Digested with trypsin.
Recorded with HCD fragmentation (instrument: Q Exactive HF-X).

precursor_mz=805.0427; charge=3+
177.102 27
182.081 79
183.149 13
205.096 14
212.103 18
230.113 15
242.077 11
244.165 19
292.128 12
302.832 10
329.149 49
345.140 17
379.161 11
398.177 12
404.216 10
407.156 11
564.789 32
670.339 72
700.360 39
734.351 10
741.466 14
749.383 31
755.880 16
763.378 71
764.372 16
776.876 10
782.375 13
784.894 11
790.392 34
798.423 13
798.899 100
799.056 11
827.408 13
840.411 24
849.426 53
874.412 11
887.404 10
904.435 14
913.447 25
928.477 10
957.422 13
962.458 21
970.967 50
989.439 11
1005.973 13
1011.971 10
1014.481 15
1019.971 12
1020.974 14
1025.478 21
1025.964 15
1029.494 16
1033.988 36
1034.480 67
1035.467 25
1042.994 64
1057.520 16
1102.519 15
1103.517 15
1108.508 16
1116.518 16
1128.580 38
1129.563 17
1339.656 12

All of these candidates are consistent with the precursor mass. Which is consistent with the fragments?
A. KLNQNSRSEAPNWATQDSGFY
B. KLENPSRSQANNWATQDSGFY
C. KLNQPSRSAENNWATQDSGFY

A = KLNQNSRSEAPNWATQDSGFY.

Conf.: confident, 99%
Ions assigned: 182.081 = y1 +Y; 329.149 = y2 +F; 1057.520 = b9; 1128.580 = b10 +A; 564.789 = b10^2+; 1339.656 = b12 +PN; 670.339 = b12^2+; 763.378 = b13^2+ +W; 798.899 = b14^2+ +A; 849.426 = b15^2+ +T; 913.447 = b16^2+ +Q; 970.967 = b17^2+ +D; 1014.481 = b18^2+ +S; 1042.994 = b19^2+ +G; 1116.518 = b20^2+ +F; 790.392 = b14-17^2+; 840.411 = b15-18^2+; 904.435 = b16-18^2+; 962.458 = b17-17^2+; 1005.973 = b18-17^2+; 1033.988 = b19-18^2+; 1034.480 = b19-17^2+; 799.056 = parent-18^3+; 177.102 = GF-28 internal; 205.096 = GF internal; 212.103 = PN internal; 230.113 = TQ internal; 292.128 = SGF internal; 345.140 = TQD internal; 407.156 = DSGF internal